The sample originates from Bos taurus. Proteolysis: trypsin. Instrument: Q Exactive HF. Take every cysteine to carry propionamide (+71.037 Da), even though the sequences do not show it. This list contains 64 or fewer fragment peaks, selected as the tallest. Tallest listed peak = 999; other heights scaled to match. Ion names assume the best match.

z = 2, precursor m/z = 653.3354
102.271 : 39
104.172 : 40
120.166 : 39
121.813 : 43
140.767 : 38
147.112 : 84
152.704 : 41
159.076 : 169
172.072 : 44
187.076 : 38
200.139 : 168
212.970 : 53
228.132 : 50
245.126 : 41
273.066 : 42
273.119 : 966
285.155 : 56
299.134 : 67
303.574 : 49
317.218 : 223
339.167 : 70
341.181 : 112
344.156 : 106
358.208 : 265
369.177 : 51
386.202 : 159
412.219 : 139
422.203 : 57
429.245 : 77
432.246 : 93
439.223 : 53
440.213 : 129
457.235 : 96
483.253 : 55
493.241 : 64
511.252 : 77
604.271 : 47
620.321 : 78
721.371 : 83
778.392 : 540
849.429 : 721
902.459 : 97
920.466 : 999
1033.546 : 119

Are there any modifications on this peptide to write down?
Yes, record deamidation on N11.

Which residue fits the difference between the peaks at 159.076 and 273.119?
Difference 114.043, in line with asparagine (N) (residue mass 114.043).

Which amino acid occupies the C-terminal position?
K, that is, lysine.

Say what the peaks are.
[(147.112, "y1"), (317.218, "y3"), (432.246, "y4"), (620.321, "y6"), (721.371, "y7"), (778.392, "y8"), (849.429, "y9"), (920.466, "y10"), (1033.546, "y11"), (159.076, "b2"), (273.119, "b3"), (386.202, "b4"), (457.235, "b5"), (902.459, "y10-H2O"), (369.177, "b4-NH3"), (439.223, "b5-H2O"), (440.213, "b5-NH3"), (511.252, "b6-NH3"), (245.126, "a3"), (358.208, "a4"), (429.245, "a5"), (172.072, "internal GN"), (200.139, "internal NI-CO"), (228.132, "internal NI"), (285.155, "internal GNI")]

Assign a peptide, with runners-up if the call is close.
  TGNIAAGTSTN(deam)GIK - almost certain